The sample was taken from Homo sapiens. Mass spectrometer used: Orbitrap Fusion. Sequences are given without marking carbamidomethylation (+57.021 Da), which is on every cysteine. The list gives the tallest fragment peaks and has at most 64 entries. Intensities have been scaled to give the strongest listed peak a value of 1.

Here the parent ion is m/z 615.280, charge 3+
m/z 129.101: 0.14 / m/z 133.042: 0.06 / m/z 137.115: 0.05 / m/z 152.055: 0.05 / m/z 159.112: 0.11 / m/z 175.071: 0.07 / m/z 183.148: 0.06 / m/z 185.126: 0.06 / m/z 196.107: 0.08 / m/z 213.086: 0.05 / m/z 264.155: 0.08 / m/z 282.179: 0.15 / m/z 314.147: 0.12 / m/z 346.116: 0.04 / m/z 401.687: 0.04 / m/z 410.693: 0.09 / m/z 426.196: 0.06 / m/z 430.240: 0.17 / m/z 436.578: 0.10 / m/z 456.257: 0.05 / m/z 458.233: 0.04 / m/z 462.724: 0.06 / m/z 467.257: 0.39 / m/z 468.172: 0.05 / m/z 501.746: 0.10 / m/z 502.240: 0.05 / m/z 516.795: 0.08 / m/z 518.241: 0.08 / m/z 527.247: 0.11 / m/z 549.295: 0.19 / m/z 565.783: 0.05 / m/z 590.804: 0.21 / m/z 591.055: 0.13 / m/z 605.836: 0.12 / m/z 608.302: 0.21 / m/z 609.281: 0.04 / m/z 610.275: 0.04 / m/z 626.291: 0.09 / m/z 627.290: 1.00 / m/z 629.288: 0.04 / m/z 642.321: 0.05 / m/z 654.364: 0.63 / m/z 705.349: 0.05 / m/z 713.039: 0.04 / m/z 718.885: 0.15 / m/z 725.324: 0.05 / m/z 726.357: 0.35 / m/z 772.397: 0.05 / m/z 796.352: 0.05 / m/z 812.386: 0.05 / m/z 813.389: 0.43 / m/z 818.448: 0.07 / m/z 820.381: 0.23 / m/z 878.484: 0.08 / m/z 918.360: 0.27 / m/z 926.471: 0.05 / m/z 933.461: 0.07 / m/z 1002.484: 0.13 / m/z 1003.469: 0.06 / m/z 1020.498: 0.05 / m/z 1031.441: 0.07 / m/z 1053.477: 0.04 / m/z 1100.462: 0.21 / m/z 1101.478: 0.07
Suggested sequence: DSGR[Label:13C(6)15N(4)]LS[Phospho]PDLSVCGQPR[Label:13C(6)15N(4)] (98%)
Molecular formula: C58[13C]12H119N16[15N]8O29PS; Bonds covered: 8 of 15; Protein match: Serine/threonine-protein kinase haspin (HASPIN, Q8TF76); Location: 142-157
Identified fragments:
627.290	y5
813.389	y7
467.257	y4
726.357	y6
918.360	b8
820.381	b8-H3PO4
608.302	b6-H3PO4
1100.462	b10-H2O
282.179	y2
314.147	y5 2+
410.693	b8-H3PO4 2+
1101.478	b10-H2O M+1
933.461	b9-H3PO4
175.071	a2
1031.441	b9
426.196	b4
133.042	immonium C(cam)
185.126	y1
213.086	PD internal
926.471	y8
812.386	y14-H2O 2+
1020.498	b10-H3PO4
772.397	y14-H3PO4 2+
705.349	b7-H3PO4
346.116	CGQ internal
609.281	b11 2+